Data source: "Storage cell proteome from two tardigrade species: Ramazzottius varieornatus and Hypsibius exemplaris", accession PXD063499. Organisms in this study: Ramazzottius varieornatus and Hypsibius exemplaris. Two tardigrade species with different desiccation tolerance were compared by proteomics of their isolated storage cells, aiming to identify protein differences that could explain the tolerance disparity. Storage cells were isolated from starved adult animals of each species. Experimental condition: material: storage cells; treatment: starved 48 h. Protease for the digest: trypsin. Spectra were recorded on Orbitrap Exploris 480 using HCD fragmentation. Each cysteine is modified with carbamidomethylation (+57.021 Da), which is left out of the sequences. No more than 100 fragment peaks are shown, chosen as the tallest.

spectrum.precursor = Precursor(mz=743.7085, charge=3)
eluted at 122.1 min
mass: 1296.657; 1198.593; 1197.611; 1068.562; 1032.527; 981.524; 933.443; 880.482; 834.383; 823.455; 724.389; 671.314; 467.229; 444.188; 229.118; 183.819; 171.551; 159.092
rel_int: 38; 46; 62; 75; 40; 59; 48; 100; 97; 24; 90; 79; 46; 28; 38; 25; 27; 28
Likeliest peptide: WGEAGAVYVVESTGVFTTIDK 0.99
Mods: none; Chemical formula: C102H153N23O33; Explained intensity: 85%; Protein match: Glyceraldehyde-3-phosphate dehydrogenase (RvY_09238-1, A0A1D1VB48); Organism: Ramazzottius varieornatus; Measured neutral mass: 2228.104 Da; Residues whose order the peaks leave open: W1-A4, G5-V7, F16-K21
Fragment matches: y6 at 724.389, y7 at 823.455, y8 at 880.482, y9 at 981.524, y10 at 1068.562, y11 at 1197.611, y12 at 1296.657, b4 at 444.188, b7 at 671.314, b8 at 834.383, b9 at 933.443, b10 at 1032.527, internal VE at 229.118, immonium W at 159.092